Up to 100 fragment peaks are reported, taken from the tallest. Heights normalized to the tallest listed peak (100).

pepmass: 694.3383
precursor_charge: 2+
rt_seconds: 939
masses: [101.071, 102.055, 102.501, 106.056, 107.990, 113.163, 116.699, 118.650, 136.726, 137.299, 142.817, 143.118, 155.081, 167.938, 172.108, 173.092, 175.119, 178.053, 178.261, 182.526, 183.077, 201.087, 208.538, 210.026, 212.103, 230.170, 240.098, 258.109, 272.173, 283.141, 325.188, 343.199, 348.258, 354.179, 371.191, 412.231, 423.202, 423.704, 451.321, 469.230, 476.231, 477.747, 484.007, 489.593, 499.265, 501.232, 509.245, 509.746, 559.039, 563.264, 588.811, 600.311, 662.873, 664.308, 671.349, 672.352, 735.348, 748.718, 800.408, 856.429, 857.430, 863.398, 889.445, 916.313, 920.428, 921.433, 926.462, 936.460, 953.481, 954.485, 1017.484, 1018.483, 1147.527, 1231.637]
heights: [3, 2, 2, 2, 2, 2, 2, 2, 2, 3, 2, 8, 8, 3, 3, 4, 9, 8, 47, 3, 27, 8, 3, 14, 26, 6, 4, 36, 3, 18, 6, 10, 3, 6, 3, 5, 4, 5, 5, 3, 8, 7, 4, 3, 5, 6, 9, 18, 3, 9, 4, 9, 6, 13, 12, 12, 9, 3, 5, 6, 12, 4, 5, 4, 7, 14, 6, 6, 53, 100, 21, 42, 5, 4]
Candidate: EAGLPGQATSPM(+15.99)GR, 90% or EAGLPGQATSP(+15.99)MGR, 5%
Too few site-determining ions to place the modification firmly.
Precursor mass error: +4.2 ppm
Intensity explained: 42%
Backbone bonds with an ion: 10 of 13
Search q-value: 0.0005
From protein: Atypical kinase COQ8A, mitochondrial (Coq8a, Q60936)
Position in protein: 124-137
Protein's organism: Mus musculus
Observed mass: 1386.662 Da
Fragment ions, taking the likeliest candidate:
101.071 → immonium Q
102.055 → a1
173.092 → a2
175.119 → y1
183.077 → b2-H2O
201.087 → b2
240.098 → b3-H2O
258.109 → b3
283.141 → internal-PGQ
325.188 → internal-GLPG
343.199 → a4
354.179 → internal-PGQA
371.191 → b4
412.231 → y4-CH4SO
423.202 → y8-H2O++
423.704 → y8-H2O++ isotope
476.231 → y4
499.265 → y5-CH4SO
509.245 → y10++
563.264 → y5
600.311 → y6-CH4SO
664.308 → y6
671.349 → y7-CH4SO
735.348 → y7
856.429 → y9-CH4SO
863.398 → y8
920.428 → y9
953.481 → y10-CH4SO
1017.484 → y10

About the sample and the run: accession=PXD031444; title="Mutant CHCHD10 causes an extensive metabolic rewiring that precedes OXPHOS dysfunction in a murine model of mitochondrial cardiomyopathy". The sample derives from Mus musculus. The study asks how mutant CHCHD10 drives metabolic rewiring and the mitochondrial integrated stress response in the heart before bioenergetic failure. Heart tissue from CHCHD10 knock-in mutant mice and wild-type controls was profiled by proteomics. Sample conditions: material: heart. Digestion enzyme: trypsin. MS instrument: Orbitrap Fusion Lumos | fragmentation: HCD.